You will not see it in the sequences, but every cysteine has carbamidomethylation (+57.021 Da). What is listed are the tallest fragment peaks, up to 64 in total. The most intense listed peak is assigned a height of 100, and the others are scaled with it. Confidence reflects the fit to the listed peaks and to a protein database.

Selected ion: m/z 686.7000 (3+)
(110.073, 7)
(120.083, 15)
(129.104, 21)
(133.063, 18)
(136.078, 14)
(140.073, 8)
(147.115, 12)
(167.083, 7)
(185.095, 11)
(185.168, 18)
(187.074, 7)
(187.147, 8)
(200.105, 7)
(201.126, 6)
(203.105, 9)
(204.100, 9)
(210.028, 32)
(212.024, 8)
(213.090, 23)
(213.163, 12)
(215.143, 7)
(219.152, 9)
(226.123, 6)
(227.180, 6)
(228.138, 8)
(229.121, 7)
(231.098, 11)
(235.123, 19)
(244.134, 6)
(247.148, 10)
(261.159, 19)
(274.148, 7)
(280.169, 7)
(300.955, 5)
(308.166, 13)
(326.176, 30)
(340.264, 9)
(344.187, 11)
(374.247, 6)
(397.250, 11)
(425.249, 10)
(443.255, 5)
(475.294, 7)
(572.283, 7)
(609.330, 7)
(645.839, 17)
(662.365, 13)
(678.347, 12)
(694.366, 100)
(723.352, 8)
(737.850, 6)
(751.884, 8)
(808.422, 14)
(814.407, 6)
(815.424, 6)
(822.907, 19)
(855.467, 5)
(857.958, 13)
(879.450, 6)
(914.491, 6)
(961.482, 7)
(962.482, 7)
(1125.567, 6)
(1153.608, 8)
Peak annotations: 110.073 imm H; 120.083 imm F; 129.104 y1-H2O; 147.115 y1; 185.168 int. LV-CO; 187.147 int. TL-CO; 201.126 int. LD-CO; 203.105 a2; 213.090 b2-H2O; 213.163 int. LV; 215.143 int. TL; 228.138 int. LN; 229.121 int. LD; 231.098 b2; 235.123 int. PH; 244.134 y2-NH3; 261.159 y2; 326.176 b3-H2O; 344.187 b3; 374.247 y3; 425.249 b4-H2O; 443.255 b4; 475.294 y4; 645.839 y11++; 662.365 y12-CH4SO++; 694.366 y12++; 751.884 y13++; 808.422 y14++; 857.958 y15++; 1153.608 y10
Peptide call: ETLVLDPHFM[+15.9949]EAALTLNK [confident, 99%]
PTMs: oxidation on M10
Elemental formula: C92H148N22O29S
Monoisotopic mass: 2057.0503 Da
Share of listed intensity explained: 59%
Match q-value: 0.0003
Order taken from the database: E1-T2, F9-L14

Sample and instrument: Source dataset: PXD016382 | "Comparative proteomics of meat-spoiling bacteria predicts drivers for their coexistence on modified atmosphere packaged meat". The sample: material: bacterial cells; medium: meat simulation medium; time: exponential growth phase. Proteins were subjected to digestion with trypsin. Tandem mass spectra were obtained on Q Exactive HF-X by means of HCD fragmentation.